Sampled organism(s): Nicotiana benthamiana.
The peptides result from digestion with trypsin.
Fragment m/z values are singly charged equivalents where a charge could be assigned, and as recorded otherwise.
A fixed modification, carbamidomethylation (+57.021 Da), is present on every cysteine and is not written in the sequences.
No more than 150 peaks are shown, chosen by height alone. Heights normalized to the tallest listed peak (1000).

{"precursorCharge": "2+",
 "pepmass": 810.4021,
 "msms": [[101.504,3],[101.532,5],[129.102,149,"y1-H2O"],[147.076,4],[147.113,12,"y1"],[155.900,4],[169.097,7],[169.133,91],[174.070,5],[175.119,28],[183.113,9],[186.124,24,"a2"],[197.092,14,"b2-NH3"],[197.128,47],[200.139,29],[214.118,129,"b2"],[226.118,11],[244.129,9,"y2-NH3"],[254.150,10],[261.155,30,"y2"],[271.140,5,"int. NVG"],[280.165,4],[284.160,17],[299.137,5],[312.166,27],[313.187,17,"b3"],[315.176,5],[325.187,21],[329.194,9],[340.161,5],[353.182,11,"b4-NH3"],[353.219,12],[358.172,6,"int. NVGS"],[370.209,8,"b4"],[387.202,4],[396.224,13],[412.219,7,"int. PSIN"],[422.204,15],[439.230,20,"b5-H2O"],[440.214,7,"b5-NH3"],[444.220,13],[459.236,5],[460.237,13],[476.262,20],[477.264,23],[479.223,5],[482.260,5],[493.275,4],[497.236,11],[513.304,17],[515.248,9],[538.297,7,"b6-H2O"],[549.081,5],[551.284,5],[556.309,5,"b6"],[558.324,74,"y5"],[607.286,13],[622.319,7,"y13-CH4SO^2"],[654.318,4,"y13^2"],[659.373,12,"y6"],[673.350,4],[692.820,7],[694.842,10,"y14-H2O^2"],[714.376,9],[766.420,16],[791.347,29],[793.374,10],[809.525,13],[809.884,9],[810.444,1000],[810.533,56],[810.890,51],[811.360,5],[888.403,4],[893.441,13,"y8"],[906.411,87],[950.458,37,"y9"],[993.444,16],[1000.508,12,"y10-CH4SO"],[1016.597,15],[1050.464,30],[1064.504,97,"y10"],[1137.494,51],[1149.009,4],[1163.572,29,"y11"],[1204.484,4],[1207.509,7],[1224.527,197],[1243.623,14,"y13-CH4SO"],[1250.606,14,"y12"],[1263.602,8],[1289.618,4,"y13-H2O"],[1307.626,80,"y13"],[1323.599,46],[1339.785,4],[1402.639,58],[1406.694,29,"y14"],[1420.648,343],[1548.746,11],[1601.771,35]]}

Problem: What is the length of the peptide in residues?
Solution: The peptide has 16 residues.

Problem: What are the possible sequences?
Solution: VNVGSVNGSM[+15.9949]TPSINK
Probability: 90%

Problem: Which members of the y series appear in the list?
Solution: y1, y2, y5, y6, y8, y9, y10, y11, y12, y13 and y14.

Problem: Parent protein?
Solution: RNA helicase (LOC104224708, A0A1U7W7U4, Nicotiana sylvestris), residues 23 to 38 (shared; other genes: 1).

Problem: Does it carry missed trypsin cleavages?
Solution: None.

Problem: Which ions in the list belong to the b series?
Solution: b2, b3, b4 and b6.